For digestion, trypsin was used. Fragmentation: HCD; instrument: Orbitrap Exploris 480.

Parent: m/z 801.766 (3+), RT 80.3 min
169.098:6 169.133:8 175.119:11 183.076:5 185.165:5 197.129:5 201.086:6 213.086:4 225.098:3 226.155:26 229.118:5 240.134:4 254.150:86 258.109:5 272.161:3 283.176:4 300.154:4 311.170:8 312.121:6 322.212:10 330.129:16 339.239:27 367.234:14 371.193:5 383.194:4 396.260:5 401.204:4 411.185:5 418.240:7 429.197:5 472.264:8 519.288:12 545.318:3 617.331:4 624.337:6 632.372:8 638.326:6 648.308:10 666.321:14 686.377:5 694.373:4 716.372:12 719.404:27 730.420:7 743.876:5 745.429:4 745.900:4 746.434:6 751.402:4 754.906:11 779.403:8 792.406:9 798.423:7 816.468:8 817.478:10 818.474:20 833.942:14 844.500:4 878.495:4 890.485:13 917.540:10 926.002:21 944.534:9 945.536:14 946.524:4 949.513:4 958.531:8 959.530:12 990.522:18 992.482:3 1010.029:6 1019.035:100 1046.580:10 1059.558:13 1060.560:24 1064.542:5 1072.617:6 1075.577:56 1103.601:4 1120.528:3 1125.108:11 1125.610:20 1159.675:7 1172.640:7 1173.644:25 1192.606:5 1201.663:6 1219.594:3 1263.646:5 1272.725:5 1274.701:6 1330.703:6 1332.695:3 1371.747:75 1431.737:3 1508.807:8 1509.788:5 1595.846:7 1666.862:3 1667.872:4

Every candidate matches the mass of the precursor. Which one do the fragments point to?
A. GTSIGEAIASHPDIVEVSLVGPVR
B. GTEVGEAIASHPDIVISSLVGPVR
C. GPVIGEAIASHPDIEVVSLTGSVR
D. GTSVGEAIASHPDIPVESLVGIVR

Answer C: GPVIGEAIASHPDIEVVSLTGSVR.

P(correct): 0.99
What each peak is: {"175.119": "y(1)", "418.240": "y(4)", "519.288": "y(5)", "632.372": "y(6)", "719.404": "y(7)", "818.474": "y(8)", "917.540": "y(9)", "1046.580": "y(10)", "1159.675": "y(11)", "1274.701": "y(12)", "1371.747": "y(13)", "686.377": "y(13)(2+)", "1508.807": "y(14)", "754.906": "y(14)(2+)", "1595.846": "y(15)", "798.423": "y(15)(2+)", "1666.862": "y(16)", "833.942": "y(16)(2+)", "890.485": "y(17)(2+)", "926.002": "y(18)(2+)", "990.522": "y(19)(2+)", "1019.035": "y(20)(2+)", "1075.577": "y(21)(2+)", "1125.108": "y(22)(2+)", "1173.644": "y(23)(2+)", "254.150": "b(3)", "367.234": "b(4)", "624.337": "b(7)", "743.876": "b(15)(2+)", "745.900": "y(14)-H2O(2+)", "1010.029": "y(20)-H2O(2+)", "226.155": "a(3)", "339.239": "a(4)", "169.133": "int(PV-CO)", "183.076": "int(EA-H2O)", "197.129": "int(PV)", "201.086": "int(EA)", "213.086": "int(PD)", "225.098": "int(SH)", "229.118": "int(DI)", "258.109": "int(GEA)", "272.161": "int(IAS)", "300.154": "int(IGE)", "371.193": "int(IGEA)", "1125.610": "y(22)(2+) iso1", "1667.872": "y(16) iso1"}